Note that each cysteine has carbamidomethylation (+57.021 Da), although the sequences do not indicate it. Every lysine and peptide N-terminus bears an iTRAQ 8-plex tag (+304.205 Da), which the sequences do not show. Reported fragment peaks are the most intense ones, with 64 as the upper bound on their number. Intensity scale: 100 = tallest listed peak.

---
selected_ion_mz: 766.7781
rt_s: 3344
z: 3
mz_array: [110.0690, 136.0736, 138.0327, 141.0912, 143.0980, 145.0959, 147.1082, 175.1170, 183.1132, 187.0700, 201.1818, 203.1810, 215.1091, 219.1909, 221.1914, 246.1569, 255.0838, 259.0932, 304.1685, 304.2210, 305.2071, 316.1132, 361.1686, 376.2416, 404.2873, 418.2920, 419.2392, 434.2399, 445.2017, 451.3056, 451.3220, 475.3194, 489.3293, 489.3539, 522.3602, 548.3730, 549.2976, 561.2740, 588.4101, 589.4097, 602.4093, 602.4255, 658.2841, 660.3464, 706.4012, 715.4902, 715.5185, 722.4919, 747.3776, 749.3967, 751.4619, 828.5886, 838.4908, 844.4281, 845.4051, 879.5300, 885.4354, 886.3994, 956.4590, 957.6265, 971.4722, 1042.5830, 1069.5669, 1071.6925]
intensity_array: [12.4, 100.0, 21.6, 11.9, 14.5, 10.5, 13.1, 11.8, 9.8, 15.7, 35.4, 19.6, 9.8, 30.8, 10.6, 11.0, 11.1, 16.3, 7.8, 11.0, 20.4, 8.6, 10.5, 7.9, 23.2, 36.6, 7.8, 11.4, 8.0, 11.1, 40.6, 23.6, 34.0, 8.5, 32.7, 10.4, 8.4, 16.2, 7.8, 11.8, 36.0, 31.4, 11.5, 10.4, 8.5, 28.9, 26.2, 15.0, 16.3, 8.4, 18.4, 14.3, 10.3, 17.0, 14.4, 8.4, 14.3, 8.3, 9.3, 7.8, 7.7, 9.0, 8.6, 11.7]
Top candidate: IALILEGGYNLDSIAK [0.99]
Modifications: only the fixed ones
Matched intensity: 31%
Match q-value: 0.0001
Residues whose order the peaks leave open: Y9-I14
Identified fragments: Imm-Y = 136.07 | y1 = 451.32 | b1 = 418.29 | b2 = 489.33 | y2 = 522.36 | b3 = 602.43 | b4 = 715.49 | b5 = 828.59 | b8 = 1071.69 | b6 = 957.63

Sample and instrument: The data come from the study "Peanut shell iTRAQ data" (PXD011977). Sample from Arachis hypogaea. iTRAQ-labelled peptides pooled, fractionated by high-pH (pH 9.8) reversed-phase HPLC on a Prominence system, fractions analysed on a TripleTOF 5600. Recorded for this sample: run type: fraction series; material: shell; extract: high-pH reversed-phase peptide fraction; itraq channels: mixed treatment conditions. Protease: trypsin. The spectra were recorded on TripleTOF 5600.